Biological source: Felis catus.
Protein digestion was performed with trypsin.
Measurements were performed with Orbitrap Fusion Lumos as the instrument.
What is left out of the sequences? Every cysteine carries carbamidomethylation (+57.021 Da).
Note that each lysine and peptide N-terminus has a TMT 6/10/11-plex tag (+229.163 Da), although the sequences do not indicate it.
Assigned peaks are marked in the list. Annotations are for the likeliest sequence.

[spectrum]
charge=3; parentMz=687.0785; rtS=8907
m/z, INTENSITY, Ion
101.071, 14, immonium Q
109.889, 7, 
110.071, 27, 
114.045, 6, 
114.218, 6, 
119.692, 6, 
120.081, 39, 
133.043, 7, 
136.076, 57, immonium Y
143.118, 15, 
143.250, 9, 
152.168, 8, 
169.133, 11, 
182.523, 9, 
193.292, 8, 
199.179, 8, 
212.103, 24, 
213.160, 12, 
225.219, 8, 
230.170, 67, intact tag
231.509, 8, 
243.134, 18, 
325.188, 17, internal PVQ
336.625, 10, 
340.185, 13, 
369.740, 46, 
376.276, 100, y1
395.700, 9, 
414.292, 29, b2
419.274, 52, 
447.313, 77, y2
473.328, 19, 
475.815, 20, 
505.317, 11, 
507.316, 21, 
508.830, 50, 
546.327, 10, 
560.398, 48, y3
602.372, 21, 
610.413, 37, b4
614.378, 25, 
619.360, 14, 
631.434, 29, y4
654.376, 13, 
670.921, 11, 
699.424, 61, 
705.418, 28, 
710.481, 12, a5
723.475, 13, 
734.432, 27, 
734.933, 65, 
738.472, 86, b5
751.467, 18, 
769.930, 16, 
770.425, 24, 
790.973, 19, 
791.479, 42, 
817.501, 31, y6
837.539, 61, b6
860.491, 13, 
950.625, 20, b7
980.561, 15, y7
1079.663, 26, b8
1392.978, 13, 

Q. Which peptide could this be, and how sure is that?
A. LAPVQVLEYGEAIAK
Chance of being right: 0.99

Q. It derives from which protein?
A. Sorbin and SH3 domain containing 1 (SORBS1, A0ABI7WUS8), residues 1037 to 1051.

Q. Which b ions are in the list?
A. b2, b4, b5, b6, b7 and b8.

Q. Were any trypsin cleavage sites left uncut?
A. No site was missed.